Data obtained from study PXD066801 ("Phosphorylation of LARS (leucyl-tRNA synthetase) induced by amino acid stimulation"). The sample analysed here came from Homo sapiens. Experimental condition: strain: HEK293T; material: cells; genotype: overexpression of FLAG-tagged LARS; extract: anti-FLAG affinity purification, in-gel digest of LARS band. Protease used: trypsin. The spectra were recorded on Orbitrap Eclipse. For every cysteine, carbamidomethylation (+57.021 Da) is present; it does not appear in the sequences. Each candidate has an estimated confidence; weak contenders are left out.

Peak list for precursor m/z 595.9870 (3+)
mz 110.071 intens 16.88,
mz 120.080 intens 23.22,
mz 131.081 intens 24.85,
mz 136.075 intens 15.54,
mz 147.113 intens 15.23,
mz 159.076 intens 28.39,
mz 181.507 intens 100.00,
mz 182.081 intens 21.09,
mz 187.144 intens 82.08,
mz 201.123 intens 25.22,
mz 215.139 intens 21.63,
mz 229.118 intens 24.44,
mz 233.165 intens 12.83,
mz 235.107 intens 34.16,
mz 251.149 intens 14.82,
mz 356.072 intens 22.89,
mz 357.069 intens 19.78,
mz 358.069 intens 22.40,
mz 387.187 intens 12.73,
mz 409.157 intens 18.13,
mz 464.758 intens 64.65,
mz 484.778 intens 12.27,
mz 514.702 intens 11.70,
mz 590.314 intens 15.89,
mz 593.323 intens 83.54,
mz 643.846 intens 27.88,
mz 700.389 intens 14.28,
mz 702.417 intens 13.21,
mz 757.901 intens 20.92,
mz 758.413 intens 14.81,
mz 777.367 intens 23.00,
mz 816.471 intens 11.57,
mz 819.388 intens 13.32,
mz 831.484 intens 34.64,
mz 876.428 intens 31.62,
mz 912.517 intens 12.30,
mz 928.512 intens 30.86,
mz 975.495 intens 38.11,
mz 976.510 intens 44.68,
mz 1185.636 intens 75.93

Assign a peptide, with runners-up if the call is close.
1) SAIDLTPIVVEDKEEK, near certain, 99%

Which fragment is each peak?
593.323 (y10++), 1185.636 (y10), 975.495 (y8), 876.428 (y7), 159.076 (b2), 643.846 (y11++), 131.081 (a2), 777.367 (y6), 757.901 (y13++), 590.314 (p-NH3+++), 147.113 (y1), 700.389 (y12++), 387.187 (b4)